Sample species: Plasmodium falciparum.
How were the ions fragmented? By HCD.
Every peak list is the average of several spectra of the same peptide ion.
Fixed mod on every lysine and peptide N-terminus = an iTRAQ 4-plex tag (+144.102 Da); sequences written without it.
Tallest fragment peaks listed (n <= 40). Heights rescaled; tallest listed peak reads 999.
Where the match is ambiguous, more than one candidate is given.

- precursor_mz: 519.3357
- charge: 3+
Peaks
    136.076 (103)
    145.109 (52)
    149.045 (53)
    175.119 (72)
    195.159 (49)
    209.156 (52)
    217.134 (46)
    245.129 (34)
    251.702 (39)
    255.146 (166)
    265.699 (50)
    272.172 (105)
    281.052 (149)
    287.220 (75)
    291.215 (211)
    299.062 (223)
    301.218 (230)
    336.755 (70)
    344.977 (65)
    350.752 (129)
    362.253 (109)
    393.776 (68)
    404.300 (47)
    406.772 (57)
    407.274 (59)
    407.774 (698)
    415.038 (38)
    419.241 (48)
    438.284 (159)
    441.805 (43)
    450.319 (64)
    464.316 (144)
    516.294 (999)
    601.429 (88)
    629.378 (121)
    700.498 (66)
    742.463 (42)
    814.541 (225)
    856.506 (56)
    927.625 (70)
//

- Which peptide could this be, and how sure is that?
  KLAVNLIPFPR
P(correct): 99%

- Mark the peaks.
  145.109: whole tag
175.119: y1
209.156: b1^2+
217.134: int. PF-CO
245.129: int. PF
255.146: y2-NH3
265.699: b2^2+
272.172: y2
301.218: b3^2+
350.752: b4^2+
407.774: b5^2+
419.241: y3
464.316: b6^2+
516.294: y4
601.429: b3
629.378: y5
700.498: b4
742.463: y6
814.541: b5
856.506: y7
927.625: b6

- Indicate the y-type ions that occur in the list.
  y1, y2, y3, y4, y5, y6 and y7.

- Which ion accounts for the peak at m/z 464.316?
  The identity of the m/z 464.316 peak is b6^2+: the first 6 residues (KLAVNL), charge 2+.

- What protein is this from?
  Tubulin beta chain (PF10_0084, Q7KQL5), residues 252 to 262.

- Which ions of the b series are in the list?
  b1, b2, b3, b4, b5 and b6.